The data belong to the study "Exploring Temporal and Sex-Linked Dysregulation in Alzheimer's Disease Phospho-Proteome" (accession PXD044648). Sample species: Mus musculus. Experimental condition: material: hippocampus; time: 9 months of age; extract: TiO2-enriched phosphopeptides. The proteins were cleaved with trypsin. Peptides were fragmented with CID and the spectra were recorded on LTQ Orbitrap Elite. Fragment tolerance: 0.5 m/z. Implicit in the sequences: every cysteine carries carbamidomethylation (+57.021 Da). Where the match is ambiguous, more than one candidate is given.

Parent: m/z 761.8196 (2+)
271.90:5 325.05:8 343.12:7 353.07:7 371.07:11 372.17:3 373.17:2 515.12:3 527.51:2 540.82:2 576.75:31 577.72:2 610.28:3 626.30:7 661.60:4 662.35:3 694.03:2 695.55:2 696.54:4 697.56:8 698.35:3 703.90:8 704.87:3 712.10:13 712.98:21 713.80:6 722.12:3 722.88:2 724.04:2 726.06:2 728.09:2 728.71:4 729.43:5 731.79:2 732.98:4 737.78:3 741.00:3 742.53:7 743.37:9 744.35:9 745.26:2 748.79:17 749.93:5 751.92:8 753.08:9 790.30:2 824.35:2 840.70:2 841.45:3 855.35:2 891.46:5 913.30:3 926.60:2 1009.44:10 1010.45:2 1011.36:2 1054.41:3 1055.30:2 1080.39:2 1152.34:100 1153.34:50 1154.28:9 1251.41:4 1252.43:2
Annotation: y10 (1152.34), y10^2 (576.75), y11 +V (1251.41), y11^2 (626.30), b3 +EAA (271.90), b4 +V (371.07), b8 (855.35), y10-H3PO4 (1054.41), b4-H2O (353.07), a4 (343.12), precursor-H3PO4^2 (712.98), b4+i (372.17), y10+i (1153.34), y11+i (1252.43)
Interpretation: EAAVPEEEGGT(ph)PEK (very high)
Mods: phosphorylation on T11 | Formula: C60H96N15O29P | Precursor error: +0.7 ppm | Taxon: Mus musculus | Measured neutral mass: 1521.625 Da